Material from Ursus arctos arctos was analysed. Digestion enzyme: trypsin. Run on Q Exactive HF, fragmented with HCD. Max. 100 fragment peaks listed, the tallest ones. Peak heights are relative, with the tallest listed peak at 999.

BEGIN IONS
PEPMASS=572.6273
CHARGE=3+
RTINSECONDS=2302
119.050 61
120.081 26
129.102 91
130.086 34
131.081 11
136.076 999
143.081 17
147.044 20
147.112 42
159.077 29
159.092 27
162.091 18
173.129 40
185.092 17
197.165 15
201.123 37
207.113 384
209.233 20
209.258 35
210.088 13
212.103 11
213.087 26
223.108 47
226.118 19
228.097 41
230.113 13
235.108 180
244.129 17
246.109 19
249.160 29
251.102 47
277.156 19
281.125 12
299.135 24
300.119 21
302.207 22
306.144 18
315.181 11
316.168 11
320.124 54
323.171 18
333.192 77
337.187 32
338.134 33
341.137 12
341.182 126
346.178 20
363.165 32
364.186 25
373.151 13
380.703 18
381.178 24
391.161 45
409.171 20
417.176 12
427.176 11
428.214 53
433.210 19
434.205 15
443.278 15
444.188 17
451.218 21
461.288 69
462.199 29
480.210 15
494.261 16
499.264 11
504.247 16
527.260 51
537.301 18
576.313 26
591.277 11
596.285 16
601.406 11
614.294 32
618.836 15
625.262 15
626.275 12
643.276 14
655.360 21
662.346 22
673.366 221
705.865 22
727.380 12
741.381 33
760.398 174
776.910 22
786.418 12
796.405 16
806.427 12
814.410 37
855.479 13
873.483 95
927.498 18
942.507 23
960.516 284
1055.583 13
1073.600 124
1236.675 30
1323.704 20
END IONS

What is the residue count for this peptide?
It contains 15 residues.

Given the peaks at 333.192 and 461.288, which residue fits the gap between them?
The separation is 128.096, consistent with lysine (K) at residue mass 128.095.

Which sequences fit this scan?
YAASSYLSLSPDKWK
How sure: almost certain

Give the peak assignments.
147.112: y(1)+
333.192: y(2)+
461.288: y(3)+
576.313: y(4)+
673.366: y(5)+
337.187: y(5)++
760.398: y(6)+
380.703: y(6)++
873.483: y(7)+
960.516: y(8)+
1073.600: y(9)+
537.301: y(9)++
618.836: y(10)++
1323.704: y(11)+
662.346: y(11)++
705.865: y(12)++
741.381: y(13)++
776.910: y(14)++
235.108: b(2)+
306.144: b(3)+
480.210: b(5)+
643.276: b(6)+
129.102: y(1)-H2O+
130.086: y(1)-NH3+
315.181: y(2)-H2O+
316.168: y(2)-NH3+
443.278: y(3)-H2O+
655.360: y(5)-H2O+
855.479: y(7)-H2O+
942.507: y(8)-H2O+
1055.583: y(9)-H2O+
462.199: b(5)-H2O+
625.262: b(6)-H2O+
207.113: a(2)+
131.081: int. AS-CO
143.081: int. AA
159.077: int. AS
173.129: int. LS-CO
185.092: int. SP
201.123: int. LS
212.103: int. AAS-H2O
213.087: int. PD
223.108: int. SY-CO
228.097: int. ASS-H2O
230.113: int. AAS
244.129: int. DK
246.109: int. ASS
249.160: int. YL-CO
251.102: int. SY
277.156: int. YL
300.119: int. SPD
320.124: int. SSY-H2O
338.134: int. SSY
341.182: int. PDK
346.178: int. SYL-H2O
364.186: int. SYL
409.171: int. ASSY
428.214: int. SPDK
451.218: int. SSYL
527.260: int. PDKW
136.076: Y immonium
159.092: W immonium

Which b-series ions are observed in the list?
b2, b3, b5 and b6.

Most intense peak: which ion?
You are looking at Y immonium at m/z 136.076, which corresponds to the immonium ion of tyrosine.

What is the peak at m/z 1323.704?
For m/z 1323.704, the assignment is y(11)+: the last 11 residues (SYLSLSPDKWK), charge 1+.